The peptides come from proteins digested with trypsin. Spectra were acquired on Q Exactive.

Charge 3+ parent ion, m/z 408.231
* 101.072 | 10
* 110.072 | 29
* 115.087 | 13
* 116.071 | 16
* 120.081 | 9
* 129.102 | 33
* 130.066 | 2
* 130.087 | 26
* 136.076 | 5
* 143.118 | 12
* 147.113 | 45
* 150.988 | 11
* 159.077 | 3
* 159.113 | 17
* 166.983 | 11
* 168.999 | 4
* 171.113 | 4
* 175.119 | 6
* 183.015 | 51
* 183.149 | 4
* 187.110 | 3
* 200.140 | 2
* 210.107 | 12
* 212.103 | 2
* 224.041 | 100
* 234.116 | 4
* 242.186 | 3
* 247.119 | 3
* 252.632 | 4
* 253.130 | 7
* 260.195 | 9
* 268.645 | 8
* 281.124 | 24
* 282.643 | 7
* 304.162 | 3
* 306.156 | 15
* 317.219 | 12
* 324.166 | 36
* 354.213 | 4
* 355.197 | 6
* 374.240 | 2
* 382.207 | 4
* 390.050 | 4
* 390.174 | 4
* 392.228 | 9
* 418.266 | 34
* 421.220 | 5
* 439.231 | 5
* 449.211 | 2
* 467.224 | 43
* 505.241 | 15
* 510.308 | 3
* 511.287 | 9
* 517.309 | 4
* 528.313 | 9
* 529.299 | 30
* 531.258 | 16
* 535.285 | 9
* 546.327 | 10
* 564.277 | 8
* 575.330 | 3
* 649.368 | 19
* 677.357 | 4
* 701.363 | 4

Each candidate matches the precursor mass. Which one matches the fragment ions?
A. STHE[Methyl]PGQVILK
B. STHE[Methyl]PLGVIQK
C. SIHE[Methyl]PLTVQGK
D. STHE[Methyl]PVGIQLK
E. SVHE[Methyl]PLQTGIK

The answer is E.

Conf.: 90%
Marked peaks: y1 at 147.113; y2 at 260.195; y3 at 317.219; y3^2+ at 159.113; y4 at 418.266; y5 at 546.327; b2 at 187.110; b3 at 324.166; b4 at 467.224; b4^2+ at 234.116; b5 at 564.277; b5^2+ at 282.643; b6 at 677.357; y1-H2O at 129.102; y1-NH3 at 130.087; y2-H2O at 242.186; y5-H2O at 528.313; y5-NH3 at 529.299; b3-H2O at 306.156; b4-H2O at 449.211; a4 at 439.231; a6 at 649.368; internal GI-CO at 143.118; internal TG at 159.077; internal GI at 171.113; internal HE[Methyl]-CO at 253.130; internal HE[Methyl] at 281.124; Q immonium at 101.072; H immonium at 110.072